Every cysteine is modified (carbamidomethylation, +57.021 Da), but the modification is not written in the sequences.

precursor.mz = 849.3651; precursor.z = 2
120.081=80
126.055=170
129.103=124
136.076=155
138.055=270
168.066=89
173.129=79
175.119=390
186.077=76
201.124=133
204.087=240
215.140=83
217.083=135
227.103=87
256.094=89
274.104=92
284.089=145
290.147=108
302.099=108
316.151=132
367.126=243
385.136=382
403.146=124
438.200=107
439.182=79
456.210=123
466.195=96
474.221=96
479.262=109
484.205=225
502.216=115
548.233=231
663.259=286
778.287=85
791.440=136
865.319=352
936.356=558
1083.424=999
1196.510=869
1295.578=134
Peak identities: 120.081: immonium F, 173.129: internal TV-CO, 175.119: y(1), 201.124: internal TV, 217.083: internal DT, 274.104: a(3), 284.089: b(3)-H2O, 290.147: y(2), 302.099: b(3), 316.151: internal DTV, 385.136: b(4)-H2O, 403.146: b(4), 474.221: a(5), 484.205: b(5)-H2O, 502.216: b(5), 548.233: y(4), 663.259: y(5), 778.287: y(6), 865.319: y(7), 936.356: y(8), 1083.424: y(9), 1196.510: y(10), 1295.578: y(11)
Potential peptides: {"EGDTVIFASDDEQ[+0.9840]DR": "95%"}
Modifications: deamidation on Q13 | Molecular formula: C69H104N18O32 | Monoisotopic mass: 1696.7064 Da | Share of listed intensity explained: 72% | Bond coverage: 11 of 14 | Observed mass: 1696.716 Da

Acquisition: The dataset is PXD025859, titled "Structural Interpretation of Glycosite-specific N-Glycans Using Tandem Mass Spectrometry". Experimental condition: organism: Mus musculus; material: brain; treatment: sialidase. The digest was prepared with trypsin. Fragmentation: HCD; instrument: Orbitrap Fusion Lumos.